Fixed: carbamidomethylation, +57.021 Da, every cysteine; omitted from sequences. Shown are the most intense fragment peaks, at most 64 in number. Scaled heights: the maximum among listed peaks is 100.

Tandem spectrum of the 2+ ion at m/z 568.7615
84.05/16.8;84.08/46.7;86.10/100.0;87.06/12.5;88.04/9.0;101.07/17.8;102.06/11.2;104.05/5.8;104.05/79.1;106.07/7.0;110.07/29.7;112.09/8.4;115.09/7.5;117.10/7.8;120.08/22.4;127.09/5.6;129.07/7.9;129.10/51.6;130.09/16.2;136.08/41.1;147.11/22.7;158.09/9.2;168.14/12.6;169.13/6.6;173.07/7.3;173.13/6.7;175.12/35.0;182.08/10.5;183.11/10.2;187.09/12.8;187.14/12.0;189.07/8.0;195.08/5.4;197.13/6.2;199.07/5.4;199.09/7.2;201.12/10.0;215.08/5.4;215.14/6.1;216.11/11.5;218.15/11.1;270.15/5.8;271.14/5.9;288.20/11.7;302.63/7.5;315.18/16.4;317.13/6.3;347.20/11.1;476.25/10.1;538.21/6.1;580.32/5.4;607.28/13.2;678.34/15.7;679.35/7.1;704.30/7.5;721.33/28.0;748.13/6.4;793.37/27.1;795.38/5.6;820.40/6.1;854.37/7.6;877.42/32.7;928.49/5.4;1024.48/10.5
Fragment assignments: 84.05 [immonium E-H2O]; 87.06 [immonium N]; 101.07 [a(2)]; 102.06 [immonium E]; 104.05 [immonium M]; 112.09 [immonium R-NH3]; 129.07 [b(2)]; 158.09 [y(1)-NH3]; 175.12 [y(1)]; 271.14 [GVN internal]; 317.13 [b(4)]; 347.20 [y(3)]; 476.25 [y(4)]; 607.28 [y(5)]; 704.30 [y(6)-NH3]; 721.33 [y(6)]; 820.40 [y(7)]; 877.42 [y(8)]
Rank 1: GAMGVNMETAR
Assignment confidence: 99%
Mass error: -2.6 ppm
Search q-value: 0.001
Protein: V-type proton ATPase subunit B (VAPB, Q25691)
Protein's organism: Plasmodium falciparum
Precursor neutral mass: 1135.508 Da
Termini: one end was not made by the enzyme

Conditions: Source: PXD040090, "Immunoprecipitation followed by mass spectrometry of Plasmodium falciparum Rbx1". Sample: Plasmodium falciparum 3D7. The sample: genotype: episomal PfRbx1-myc expression; treatment: Myc-Trap immunoprecipitation; extract: anti-Myc immunoprecipitate eluate. Digestion enzyme: trypsin. MS2 spectra: HCD, acquired on Q Exactive HF.